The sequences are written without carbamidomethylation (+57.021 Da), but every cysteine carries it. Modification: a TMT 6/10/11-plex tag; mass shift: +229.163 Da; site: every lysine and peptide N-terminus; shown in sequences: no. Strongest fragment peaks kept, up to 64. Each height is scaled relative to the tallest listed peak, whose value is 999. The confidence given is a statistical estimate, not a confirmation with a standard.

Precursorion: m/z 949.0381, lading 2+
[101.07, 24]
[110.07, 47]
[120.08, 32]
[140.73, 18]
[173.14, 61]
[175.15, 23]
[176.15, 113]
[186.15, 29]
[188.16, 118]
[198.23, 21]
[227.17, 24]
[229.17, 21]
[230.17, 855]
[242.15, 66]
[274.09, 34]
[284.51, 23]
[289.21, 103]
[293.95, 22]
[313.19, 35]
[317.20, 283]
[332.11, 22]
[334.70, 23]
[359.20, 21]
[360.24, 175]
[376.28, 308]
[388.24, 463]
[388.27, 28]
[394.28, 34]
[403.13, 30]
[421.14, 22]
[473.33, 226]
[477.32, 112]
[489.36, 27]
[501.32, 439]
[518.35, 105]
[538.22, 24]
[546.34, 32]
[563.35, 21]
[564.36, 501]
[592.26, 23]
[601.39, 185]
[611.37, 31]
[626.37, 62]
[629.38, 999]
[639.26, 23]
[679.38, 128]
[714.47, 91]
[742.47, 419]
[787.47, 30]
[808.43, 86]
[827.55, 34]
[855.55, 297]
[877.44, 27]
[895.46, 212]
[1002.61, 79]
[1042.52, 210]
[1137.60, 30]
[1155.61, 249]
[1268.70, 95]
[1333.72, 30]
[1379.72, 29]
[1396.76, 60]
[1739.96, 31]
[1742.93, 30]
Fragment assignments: {"376.28": "y1+ +K", "477.32": "y2+ +T", "564.36": "y3+ +S", "679.38": "y4+ +D", "808.43": "y5+ +E", "895.46": "y6+ +S", "1042.52": "y7+ +F", "1155.61": "y8+ +L", "1268.70": "y9+ +I", "1396.76": "y10+ +Q", "317.20": "b1+ +S", "388.24": "b2+ +A", "501.32": "b3+ +L", "629.38": "b4+ +Q", "742.47": "b5+ +I", "855.55": "b6+ +L", "1002.61": "b7+ +F", "1333.72": "b10+ +SED", "546.34": "y3-H2O+", "877.44": "y6-H2O+", "1137.60": "y8-H2O+", "1379.72": "y10-NH3+", "611.37": "b4-H2O+", "289.21": "a1+", "360.24": "a2+", "473.33": "a3+", "601.39": "a4+", "714.47": "a5+", "827.55": "a6+", "227.17": "int(IL)", "242.15": "int(LQ)", "313.19": "int(ALQ)", "332.11": "int(SED)", "230.17": "whole tag"}
Proposed peptide: SALQILFSEDSTK
Confidence: 0.99
Mods: only the fixed ones | Theoretical neutral mass: 1896.0610 Da | Mass error: +0.3 ppm | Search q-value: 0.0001 | Source protein: U3 small nucleolar RNA-associated protein 4 homolog (UTP4, Q969X6) | Residues: 439-451 | Organism: Homo sapiens | Residues the ladder does not order: none

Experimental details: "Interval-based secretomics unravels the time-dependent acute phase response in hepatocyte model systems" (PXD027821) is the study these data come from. Species of origin: Homo sapiens. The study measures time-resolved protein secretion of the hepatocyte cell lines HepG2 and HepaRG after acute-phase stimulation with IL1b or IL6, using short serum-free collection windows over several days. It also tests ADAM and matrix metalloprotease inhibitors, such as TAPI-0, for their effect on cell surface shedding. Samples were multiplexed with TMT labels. Sample conditions: material: secretome (cell culture supernatant). Proteins were cut into peptides with trypsin. The instrument in this experiment was Q Exactive.